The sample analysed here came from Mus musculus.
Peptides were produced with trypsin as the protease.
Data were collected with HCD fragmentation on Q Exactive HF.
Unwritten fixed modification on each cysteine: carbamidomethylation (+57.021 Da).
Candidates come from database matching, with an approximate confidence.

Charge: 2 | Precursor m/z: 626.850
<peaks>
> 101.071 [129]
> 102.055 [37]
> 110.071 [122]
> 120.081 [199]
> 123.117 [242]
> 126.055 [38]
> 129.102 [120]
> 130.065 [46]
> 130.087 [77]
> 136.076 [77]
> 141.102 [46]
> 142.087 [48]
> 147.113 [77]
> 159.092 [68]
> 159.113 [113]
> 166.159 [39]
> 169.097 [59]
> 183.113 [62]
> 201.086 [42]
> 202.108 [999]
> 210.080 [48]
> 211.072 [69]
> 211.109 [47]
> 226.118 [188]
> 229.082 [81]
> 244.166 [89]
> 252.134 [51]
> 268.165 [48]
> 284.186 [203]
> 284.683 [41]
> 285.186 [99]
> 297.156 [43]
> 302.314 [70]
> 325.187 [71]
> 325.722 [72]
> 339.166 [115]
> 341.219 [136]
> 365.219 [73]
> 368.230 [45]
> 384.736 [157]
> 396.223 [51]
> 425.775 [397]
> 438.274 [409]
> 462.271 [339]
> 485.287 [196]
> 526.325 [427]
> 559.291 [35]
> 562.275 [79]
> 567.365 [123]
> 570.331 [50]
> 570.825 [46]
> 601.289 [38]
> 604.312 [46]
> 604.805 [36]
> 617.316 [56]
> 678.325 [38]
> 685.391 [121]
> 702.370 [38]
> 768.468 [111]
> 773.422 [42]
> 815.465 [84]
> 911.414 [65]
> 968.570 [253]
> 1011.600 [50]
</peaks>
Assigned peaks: y1 at 147.113, y2 at 244.166, y3 at 341.219, y4 at 438.274, y7 at 815.465, y10++ at 570.331, b2 at 211.109, b3 at 339.166, b5 at 601.289, y1-H2O at 129.102, y1-NH3 at 130.087, a2 at 183.113, Q immonium at 101.071, Y immonium at 136.076
Candidates, best first:
1) (+42.01)-APQVYTIPPPK (highly likely, 90%)
Monoisotopic mass: 1251.6863 Da
Intensity explained: 20%
Cleavages seen: 9 of 10
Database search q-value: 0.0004